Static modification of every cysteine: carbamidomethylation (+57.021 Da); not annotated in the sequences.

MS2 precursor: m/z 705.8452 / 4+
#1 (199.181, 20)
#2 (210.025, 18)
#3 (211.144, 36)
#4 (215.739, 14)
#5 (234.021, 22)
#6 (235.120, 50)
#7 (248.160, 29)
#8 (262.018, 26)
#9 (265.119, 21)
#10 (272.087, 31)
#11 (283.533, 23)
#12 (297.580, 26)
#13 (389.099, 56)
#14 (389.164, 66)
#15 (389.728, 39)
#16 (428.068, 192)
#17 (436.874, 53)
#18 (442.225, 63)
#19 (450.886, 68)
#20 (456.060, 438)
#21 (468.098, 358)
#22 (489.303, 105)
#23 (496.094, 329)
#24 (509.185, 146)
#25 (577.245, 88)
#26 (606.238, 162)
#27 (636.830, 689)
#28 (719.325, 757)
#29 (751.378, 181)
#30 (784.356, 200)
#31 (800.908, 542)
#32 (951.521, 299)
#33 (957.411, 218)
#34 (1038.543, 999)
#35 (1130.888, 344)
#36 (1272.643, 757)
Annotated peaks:
- 1038.543: y10
- 1272.643: y12
- 719.325: b6
- 636.830: y12++
- 800.908: y15++
- 951.521: y9
- 751.378: y14++
- 606.238: b5
- 509.185: b4
- 489.303: y5
- 389.164: internal-VSSD
- 235.120: internal-PH
- 211.144: internal-PI
- 248.160: y2
- 265.119: b2
Candidates, best first: {"YTEDPIVSSDIVNDPHSSIFDAGLTK": "high"}
Mods: none | Mass error: +0.6 ppm | Matched intensity: 65% | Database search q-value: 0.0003 | Source protein: Glyceraldehyde-3-phosphate dehydrogenase (gapA, A0AAI9EKG6) | Residues: 277-302 | Protein's organism: Clavibacter nebraskensis | Precursor neutral mass: 2819.352 Da

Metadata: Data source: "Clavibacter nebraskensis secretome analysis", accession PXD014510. The material is from Clavibacter nebraskensis NCPPB 2581. Secretomes of a highly aggressive and a weakly aggressive Clavibacter nebraskensis strain were compared after growth in host (corn) and non-host (tomato) xylem sap. The design crosses two strains with two xylem sap media, with biological replicates, analysed by bottom-up proteomics. Conditions of this sample: material: bacterial secretome; strain: DOAB232 (weakly aggressive); medium: tomato xylem sap (non-host). Protein digestion was performed with trypsin. Acquired on Q Exactive.